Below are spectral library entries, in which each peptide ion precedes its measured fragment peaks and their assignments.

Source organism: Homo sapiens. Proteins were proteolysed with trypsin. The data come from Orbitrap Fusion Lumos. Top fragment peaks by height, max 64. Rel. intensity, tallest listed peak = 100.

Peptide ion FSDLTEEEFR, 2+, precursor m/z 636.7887
120.0802 <100%>(imm(F)) 127.6446 <9%> 129.1015 <62%> 130.0648 <24%> 130.0858 <15%> 136.0751 <41%> 147.1122 <29%> 159.0917 <22%> 173.1300 <10%> 175.1181 <49%>(y1)
178.1940 <63%> 195.0759 <16%> 197.1276 <23%> 201.1230 <16%> 207.1129 <31%>(a2) 212.1018 <42%> 214.1544 <47%> 224.1030 <11%> 224.1378 <24%> 235.1085 <16%>(b2)
242.1492 <24%> 279.1330 <37%> 285.5566 <11%> 290.1452 <33%> 310.1754 <22%> 326.1443 <14%> 327.6427 <12%> 338.2077 <15%> 350.1303 <25%>(b3) 355.2348 <17%>
425.2275 <14%> 476.2071 <19%> 490.2148 <16%> 521.2645 <15%> 522.2761 <54%> 523.1953 <18%> 580.2704 <19%>(y4) 589.2900 <24%> 602.2576 <18%> 618.3102 <32%>
619.2946 <71%> 627.3260 <34%> 682.7267 <12%> 709.3119 <24%>(y5) 717.3547 <15%> 765.4203 <22%> 810.3635 <57%>(y6) 846.3926 <37%> 917.4310 <69%> 923.4384 <19%>(y7)
931.4952 <68%> 1030.5131 <81%> 1038.4751 <30%>(y8) 1125.5076 <31%>(y9) 1126.4954 <22%>
Assignment confidence: 0.99